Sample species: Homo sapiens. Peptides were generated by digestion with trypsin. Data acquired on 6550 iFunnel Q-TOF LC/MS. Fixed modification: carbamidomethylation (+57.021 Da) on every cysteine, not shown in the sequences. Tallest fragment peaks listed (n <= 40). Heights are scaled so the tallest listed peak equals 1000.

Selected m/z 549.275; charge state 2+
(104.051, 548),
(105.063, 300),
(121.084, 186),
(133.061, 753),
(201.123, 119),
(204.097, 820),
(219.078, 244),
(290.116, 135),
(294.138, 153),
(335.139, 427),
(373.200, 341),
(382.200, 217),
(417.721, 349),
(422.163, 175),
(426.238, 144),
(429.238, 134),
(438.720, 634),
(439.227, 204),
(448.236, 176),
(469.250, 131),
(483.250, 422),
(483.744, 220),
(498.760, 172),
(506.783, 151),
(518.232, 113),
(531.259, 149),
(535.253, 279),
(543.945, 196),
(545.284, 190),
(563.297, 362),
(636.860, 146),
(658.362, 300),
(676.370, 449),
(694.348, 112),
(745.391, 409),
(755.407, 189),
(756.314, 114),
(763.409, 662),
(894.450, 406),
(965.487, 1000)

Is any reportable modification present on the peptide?
No reportable modification.

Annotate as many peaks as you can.
133.061 = y1; 204.097 = y2; 335.139 = y3; 535.253 = y5; 563.297 = b6; 763.409 = b8; 894.450 = b9; 965.487 = b10; 483.250 = b10++; 518.232 = y5-NH3; 545.284 = b6-H2O; 658.362 = b7-H2O; 745.391 = b8-H2O; 373.200 = b8-H2O++; 438.720 = b9-H2O++; 201.123 = internal LS; 219.078 = internal SM; 290.116 = internal SMA; 104.051 = immonium M

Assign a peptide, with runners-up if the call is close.
HTGPGILSMAN
Probability: 0.90
Other possibilities: HTGPGLLSMAN, probability 0.10
These differ only by I and L, which have the same mass.

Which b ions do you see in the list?
b6, b8, b9 and b10.

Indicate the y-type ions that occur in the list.
y1, y2, y3 and y5.

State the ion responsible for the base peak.
The ion b10 gives the peak at m/z 965.487; it corresponds to the first 10 residues (HTGPGILSMA), charge 1+.

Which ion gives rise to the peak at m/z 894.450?
That peak, m/z 894.450, is b9: the first 9 residues (HTGPGILSM), charge 1+.